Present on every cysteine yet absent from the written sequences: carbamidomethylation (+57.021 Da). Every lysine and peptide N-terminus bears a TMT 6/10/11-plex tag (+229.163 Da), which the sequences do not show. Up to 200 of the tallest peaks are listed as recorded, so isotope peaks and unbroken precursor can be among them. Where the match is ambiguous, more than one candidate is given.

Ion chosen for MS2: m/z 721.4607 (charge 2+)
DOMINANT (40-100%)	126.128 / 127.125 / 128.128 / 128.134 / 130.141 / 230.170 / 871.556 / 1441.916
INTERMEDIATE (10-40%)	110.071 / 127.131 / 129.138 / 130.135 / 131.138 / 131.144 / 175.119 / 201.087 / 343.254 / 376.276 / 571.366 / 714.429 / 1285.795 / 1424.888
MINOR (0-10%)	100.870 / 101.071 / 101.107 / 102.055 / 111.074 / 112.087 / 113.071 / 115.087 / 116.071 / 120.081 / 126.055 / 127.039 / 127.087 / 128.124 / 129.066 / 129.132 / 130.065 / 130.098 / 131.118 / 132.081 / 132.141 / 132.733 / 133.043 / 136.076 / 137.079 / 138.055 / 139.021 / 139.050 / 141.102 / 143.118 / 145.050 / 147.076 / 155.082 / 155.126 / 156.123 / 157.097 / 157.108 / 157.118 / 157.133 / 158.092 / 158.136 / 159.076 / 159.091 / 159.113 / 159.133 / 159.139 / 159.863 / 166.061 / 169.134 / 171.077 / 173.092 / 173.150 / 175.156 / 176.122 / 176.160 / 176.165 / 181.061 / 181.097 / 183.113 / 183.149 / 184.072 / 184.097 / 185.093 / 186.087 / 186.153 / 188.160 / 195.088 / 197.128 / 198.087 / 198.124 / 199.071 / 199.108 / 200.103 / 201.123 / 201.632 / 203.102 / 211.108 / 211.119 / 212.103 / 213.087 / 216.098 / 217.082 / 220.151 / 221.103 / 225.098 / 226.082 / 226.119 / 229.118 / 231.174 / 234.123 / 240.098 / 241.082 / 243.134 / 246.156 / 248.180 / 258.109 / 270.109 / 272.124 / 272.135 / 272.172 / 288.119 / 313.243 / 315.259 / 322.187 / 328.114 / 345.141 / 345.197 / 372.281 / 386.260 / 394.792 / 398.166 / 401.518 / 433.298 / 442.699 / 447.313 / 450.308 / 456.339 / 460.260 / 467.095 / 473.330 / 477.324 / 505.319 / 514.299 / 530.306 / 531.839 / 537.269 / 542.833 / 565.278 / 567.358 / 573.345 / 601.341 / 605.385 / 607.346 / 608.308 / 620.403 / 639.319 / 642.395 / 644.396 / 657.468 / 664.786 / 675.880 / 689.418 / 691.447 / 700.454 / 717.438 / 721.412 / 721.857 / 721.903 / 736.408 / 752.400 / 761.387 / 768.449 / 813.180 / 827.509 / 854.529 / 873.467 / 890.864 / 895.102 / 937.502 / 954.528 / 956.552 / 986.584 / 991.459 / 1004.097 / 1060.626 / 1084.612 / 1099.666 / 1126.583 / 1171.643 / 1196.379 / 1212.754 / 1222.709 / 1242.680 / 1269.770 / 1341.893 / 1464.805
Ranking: {"LLDPIREK": "moderate, 80%", "anything else": "very weak, 20%"}
Labelled peaks: imm E 102.055, imm R-NH3 112.087, reporter 126.128, reporter 127.125, reporter 127.131, reporter 128.124, reporter 128.128, reporter 128.134, reporter 129.132, reporter 129.138, reporter 130.135, reporter 130.141, reporter 131.138, reporter 131.144, reporter isotope 132.141, intact tag 230.170, intact tag isotope 231.174, a1 315.259, b1 343.254, y1 376.276, b2 456.339, y2 505.319, b3 571.366, y3-NH3 644.396, y5-NH3 854.529, y5 871.556, y6 986.584, y7 1099.666, precursor 1441.916

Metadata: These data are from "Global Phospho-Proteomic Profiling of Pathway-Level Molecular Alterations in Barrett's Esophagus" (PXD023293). Taxon: Homo sapiens. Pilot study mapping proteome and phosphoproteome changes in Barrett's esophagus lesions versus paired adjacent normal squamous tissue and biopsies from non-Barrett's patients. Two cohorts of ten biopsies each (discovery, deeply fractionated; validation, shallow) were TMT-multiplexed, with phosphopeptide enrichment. Conditions of this sample: material: esophageal biopsy; multiplexed: Barrett's esophagus, paired adjacent normal and non-Barrett's control biopsies. For digestion, trypsin was used. The measurements were made on Q Exactive HF-X. Fragments with a clear isotope pattern were recalculated as singly charged ions.